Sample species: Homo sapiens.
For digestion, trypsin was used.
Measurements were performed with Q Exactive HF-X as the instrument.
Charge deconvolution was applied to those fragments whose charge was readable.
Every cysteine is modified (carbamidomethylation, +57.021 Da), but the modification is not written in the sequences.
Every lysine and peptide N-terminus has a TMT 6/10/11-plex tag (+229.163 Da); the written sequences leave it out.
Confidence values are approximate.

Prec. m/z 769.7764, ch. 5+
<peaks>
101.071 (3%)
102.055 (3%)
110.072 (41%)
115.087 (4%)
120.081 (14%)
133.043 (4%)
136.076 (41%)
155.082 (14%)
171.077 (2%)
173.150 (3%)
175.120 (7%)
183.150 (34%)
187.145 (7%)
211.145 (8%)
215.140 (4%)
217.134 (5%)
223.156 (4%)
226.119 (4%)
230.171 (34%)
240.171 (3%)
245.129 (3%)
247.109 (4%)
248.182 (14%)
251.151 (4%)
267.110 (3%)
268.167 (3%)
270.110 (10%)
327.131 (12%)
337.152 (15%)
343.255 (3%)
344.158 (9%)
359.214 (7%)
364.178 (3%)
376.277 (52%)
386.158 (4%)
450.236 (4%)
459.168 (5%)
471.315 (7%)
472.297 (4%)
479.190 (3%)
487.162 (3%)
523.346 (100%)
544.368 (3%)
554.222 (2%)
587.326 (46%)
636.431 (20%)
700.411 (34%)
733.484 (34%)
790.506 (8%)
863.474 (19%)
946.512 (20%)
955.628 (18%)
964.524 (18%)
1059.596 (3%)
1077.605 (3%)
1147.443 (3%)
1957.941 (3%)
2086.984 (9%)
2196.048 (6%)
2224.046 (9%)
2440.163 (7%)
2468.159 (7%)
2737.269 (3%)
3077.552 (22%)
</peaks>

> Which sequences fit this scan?
#1 ELDIYTLTSESDSHHEHPFPGDGCTGPIFK (confident, 99%)

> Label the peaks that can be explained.
102.055  imm E
110.072  imm H
120.081  imm F
133.043  imm C(cam)
136.076  imm Y
155.082  int PG
183.150  int PI-CO
187.145  int TL-CO
211.145  int PI
215.140  int TL
217.134  int PF-CO
230.171  intact tag
245.129  int PF
267.110  int HE
268.167  int GPI
270.110  int PGD
327.131  int PGDG
359.214  b1
376.277  y1
472.297  b2
487.162  int PGDGC
523.346  y2
587.326  b3
636.431  y3
700.411  b4
733.484  y4
790.506  y5
863.474  b5
946.512  b6-H2O
964.524  b6
1059.596  b7-H2O
1077.605  b7
1957.941  b15
2086.984  b16
2196.048  a17
2224.046  b17
2440.163  a19
2468.159  b19
2737.269  b22

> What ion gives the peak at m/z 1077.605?
What appears at m/z 1077.605 is b7, namely the first 7 residues (ELDIYTL), charge 1+.